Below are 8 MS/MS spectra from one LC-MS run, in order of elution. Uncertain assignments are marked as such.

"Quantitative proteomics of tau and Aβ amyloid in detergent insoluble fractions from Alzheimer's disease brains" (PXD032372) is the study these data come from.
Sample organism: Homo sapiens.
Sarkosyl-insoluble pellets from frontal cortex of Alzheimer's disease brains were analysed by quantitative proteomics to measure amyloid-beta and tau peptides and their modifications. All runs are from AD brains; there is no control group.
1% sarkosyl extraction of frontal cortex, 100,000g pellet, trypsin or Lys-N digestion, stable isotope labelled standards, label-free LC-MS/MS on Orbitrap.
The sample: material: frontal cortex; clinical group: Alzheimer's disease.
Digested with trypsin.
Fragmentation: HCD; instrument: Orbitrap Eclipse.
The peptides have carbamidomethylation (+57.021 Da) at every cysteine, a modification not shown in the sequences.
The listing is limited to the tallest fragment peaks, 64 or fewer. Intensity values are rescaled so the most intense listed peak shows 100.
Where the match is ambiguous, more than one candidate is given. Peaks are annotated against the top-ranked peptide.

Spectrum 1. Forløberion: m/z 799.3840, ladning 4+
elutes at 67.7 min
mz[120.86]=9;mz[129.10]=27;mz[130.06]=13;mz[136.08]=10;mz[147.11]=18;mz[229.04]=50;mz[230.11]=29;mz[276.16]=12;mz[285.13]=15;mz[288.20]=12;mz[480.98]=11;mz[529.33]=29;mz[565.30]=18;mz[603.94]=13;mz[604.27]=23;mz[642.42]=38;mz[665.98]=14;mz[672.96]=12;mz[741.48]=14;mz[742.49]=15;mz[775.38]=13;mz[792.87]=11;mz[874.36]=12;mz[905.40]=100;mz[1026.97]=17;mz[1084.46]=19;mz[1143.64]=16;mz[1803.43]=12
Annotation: y1 +K 147.11, y2 +E 276.16, y5 +AAF 565.30, y15^2 905.40, y15^3 603.94, b5 529.33, b6 +I 642.42, b7 +V 741.48, b11 1143.64, y1-H2O 129.10, y15^3 isotope 604.27
Best match: KTSLVIVESADNQPETCERLDEDAAFEK (prob. 0.90)

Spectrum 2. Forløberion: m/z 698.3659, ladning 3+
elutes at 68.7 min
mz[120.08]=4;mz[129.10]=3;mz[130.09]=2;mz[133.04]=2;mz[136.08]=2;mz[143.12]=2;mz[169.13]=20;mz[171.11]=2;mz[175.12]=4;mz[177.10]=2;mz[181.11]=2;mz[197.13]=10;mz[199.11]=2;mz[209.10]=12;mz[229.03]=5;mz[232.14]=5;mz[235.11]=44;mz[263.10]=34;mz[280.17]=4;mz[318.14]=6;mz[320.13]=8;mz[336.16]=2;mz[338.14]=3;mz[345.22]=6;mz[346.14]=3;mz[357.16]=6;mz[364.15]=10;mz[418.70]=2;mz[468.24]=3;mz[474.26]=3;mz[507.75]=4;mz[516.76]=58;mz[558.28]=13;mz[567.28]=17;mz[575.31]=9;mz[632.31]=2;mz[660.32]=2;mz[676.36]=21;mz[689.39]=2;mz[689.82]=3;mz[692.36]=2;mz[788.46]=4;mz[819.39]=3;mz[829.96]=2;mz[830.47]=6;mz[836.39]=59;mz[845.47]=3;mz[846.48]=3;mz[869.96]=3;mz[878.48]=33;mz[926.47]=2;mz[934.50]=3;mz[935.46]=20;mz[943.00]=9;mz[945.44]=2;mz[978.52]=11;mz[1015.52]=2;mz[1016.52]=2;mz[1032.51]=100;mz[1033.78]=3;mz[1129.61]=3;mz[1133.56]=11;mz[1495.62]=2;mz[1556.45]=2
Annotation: y1 +R 175.12, y10 1129.61, y14^2 829.96, y15^2 +P 878.48, y16^2 +E 943.00, y17^2 +A 978.52, b2 +HA 209.10, b3 +E 338.14, b11^2 632.31, b14^2 +QVF 819.39, y9-NH3 1015.52, y15-NH3^2 869.96, y16-NH3^2 934.50, b3-H2O 320.13, a2 181.11, p-H2O^3 692.36, immonium F 120.08, immonium Y 136.08, y9-NH3 isotope 1016.52
Best match: HAEPPYRIPSDQVFPIAR (prob. 0.90)
Probable co-eluting peptide: DFTPVCTTELGR (2+, m/z 698.33): y2 232.14, b2 263.10, y3 345.22, b3 364.15, y4 474.26, y5 575.31, y6 676.36, y7 836.39, y8 935.46, y9 1032.51, y10 1133.56

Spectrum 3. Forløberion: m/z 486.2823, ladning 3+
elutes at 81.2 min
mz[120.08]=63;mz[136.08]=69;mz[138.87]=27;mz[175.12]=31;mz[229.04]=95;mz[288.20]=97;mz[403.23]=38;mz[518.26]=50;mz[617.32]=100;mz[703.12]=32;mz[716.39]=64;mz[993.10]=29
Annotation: y1 +R 175.12, y2 +L 288.20, y3 +D 403.23, y4 +D 518.26, y5 +V 617.32, y6 +V 716.39
Best match: LKDALTVVVDDLR (prob. 0.99)

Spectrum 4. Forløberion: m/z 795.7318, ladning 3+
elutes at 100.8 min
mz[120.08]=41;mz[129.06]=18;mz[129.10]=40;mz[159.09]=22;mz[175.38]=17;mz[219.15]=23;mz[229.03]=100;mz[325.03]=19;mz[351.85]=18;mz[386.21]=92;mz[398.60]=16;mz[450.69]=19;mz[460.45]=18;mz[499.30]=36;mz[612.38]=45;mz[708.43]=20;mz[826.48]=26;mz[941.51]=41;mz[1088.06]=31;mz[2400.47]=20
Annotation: y3 +PNR 386.21, y4 +I 499.30, y5 +L 612.38, y7 +DV 826.48, y8 +D 941.51, immonium W 159.09
Best match: QATLTLTQGPSCWDDVLIPNR (prob. 0.90)

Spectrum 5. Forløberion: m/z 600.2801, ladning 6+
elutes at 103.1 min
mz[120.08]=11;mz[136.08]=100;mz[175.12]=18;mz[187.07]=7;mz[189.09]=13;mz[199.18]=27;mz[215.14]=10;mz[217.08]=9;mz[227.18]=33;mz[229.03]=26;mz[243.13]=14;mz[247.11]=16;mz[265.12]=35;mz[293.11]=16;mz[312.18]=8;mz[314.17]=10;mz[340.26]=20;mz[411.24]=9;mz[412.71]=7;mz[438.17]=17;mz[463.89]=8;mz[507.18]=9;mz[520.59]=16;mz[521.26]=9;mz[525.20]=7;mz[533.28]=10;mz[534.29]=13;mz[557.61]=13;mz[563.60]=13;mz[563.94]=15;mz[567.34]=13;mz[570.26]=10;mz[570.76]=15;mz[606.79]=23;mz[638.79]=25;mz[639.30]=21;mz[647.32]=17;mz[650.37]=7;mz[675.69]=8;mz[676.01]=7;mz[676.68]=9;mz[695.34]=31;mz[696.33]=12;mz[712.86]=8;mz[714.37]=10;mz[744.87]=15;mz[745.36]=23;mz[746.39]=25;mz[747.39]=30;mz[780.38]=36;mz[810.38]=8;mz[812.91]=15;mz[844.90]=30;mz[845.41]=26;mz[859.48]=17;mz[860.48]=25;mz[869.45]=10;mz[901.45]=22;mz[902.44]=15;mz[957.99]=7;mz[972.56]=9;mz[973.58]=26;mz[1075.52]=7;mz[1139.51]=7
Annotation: y1 +R 175.12, y2 +H 312.18, y3 +V 411.24, y5 +GV 567.34, y6 +M[+15.9949] 714.37, y9 +CHQ 1139.51, y9^2 570.26, y10^2 +H 638.79, y11^2 +L 695.34, y11^3 463.89, y12^2 +V 744.87, y13^2 +A 780.38, y13^3 520.59, y14^2 +E 844.90, y14^3 563.60, y15^2 +L 901.45, y16^2 +I 957.99, b2 +EY 293.11, y6-CH4SO 650.37, y9-CH4SO 1075.52, y10-CH4SO^2 606.79, y12-CH4SO^2 712.86, y14-CH4SO^2 812.91, y15-CH4SO^2 869.45, b3-H2O 438.17, b4-H2O 525.20, a2 265.12, internal-AD 187.07, internal-SE-CO 189.09, internal-LE-CO 215.14, internal-SE 217.08, internal-LE 243.13, internal-LEA 314.17, immonium Y 136.08, y14^3 isotope 563.94, y12^2 isotope 745.36
Best match: EYYSEADASHCIQQILEAVLHCHQM[+15.9949]GVVHR (prob. 0.90)
Probable co-eluting peptide: LLLLVNPFGGR (2+, m/z 599.87): b2 227.18, b3 340.26, y5 533.28, y6 647.32, y7 746.39, y8 859.48, y9 972.56

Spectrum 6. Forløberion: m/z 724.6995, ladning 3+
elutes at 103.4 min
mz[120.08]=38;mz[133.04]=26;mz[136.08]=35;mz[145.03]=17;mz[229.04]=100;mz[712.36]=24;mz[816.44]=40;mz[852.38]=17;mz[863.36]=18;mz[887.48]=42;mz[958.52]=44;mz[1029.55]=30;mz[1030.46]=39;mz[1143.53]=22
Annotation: y7 816.44, y8 +A 887.48, y9 +A 958.52, y10 +A 1029.55, b6 712.36, b9 +SAC 1030.46, b10 +L 1143.53, immonium C(cam) 133.04
Best match: [-17.0265]-QKLEETSACLAAALQAVEEK (prob. 0.90)

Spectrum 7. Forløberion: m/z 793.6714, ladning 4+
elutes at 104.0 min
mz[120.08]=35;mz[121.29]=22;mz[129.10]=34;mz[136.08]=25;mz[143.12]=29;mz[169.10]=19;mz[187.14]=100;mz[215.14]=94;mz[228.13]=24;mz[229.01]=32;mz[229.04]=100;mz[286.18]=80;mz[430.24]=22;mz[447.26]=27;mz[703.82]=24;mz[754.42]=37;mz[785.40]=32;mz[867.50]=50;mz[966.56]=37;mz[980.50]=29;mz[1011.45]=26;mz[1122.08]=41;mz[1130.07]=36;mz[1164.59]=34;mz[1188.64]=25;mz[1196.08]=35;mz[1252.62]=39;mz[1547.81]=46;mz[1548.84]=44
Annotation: y4 447.26, y7 +GLH 754.42, y8 +L 867.50, y18^2 980.50, y23^2 1252.62, b2 +TL 215.14, b3 +A 286.18, y1-H2O 129.10, a2 187.14, internal-IN 228.13
Best match: TLAVGLINMAEVM[+15.9949]QHPNEGALVLGLHSNVK (prob. 0.75) / TLAVGLINM[+15.9949]AEVMQHPNEGALVLGLHSNVK (prob. 0.10)
Too few site-determining ions to place the modification firmly.

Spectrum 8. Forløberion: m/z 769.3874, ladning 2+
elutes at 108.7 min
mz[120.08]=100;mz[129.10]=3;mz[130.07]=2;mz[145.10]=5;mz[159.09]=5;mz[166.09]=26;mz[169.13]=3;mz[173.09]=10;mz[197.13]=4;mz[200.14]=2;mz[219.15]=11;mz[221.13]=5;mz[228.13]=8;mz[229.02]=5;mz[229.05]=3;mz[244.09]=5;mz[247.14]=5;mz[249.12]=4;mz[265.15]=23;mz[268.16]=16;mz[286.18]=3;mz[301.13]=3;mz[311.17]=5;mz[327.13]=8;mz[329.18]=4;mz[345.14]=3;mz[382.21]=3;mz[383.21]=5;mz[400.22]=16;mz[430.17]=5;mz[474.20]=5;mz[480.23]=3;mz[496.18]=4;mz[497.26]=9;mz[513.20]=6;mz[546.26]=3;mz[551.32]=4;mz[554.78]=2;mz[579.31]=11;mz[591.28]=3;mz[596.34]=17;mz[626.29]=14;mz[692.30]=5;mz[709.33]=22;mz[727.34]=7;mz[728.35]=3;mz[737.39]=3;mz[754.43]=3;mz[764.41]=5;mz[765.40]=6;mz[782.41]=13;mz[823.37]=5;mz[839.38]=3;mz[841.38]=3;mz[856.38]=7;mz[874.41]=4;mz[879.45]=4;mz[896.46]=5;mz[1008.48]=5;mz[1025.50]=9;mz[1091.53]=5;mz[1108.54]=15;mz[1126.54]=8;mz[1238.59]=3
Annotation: b3 +LTN 329.18, b4 +A 400.22, y1-H2O 129.10, b2-H2O 197.13, b3-H2O 311.17, b4-H2O 382.21, p-CH4SO^2 737.39
Best match: LTNAGM[+15.9949]LEVSACKK (prob. 0.60)